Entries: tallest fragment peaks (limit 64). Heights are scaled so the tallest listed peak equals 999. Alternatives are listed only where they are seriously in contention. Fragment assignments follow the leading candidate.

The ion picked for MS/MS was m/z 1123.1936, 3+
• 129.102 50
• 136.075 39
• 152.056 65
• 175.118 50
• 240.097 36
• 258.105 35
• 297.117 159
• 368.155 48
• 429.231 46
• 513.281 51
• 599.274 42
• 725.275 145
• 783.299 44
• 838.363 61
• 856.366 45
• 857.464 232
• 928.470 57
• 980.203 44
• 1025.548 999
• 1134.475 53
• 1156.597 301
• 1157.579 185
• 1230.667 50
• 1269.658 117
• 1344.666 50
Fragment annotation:
| m/z | ion |
|---|---|
| 175.118 | y1+ |
| 857.464 | y7+ |
| 429.231 | y7++ |
| 1025.548 | y9+ |
| 513.281 | y9++ |
| 1156.597 | y10+ |
| 1269.658 | y11+ |
| 258.105 | b2+ |
| 856.366 | b9+ |
| 1134.475 | b11+ |
| 240.097 | b2-H2O+ |
| 297.117 | b3-H2O+ |
| 368.155 | b4-H2O+ |
| 725.275 | b8-H2O+ |
| 838.363 | b9-H2O+ |
| 136.075 | Imm-Y |
Sequence: EQGAGDQGIMFGYATNETEVLMPAPITYAHR
Certainty: 90%
Alternative assignments: nothing close
PTMs: none
Monoisotopic mass: 3366.5649 Da
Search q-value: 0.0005

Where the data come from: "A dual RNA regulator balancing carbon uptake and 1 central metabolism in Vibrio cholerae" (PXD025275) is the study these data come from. Origin (species): Vibrio cholerae O1 biovar El Tor str. N16961. Anti-FLAG co-immunoprecipitation from mid-log LB cultures; SP3 cleanup, reduction, alkylation, trypsin digestion; nanoLC on Acclaim PepMap C18 (50 cm) coupled to Q Exactive Plus; Proteome Discoverer SequestHT search. Sample details: material: cell lysate immunoprecipitate; genotype: wild type with SPA-tagged vcdP over-expression plasmid; treatment: anti-FLAG pull-down; medium: LB; time: mid-log phase. Digest: trypsin. Data were collected with HCD fragmentation on Q Exactive Plus.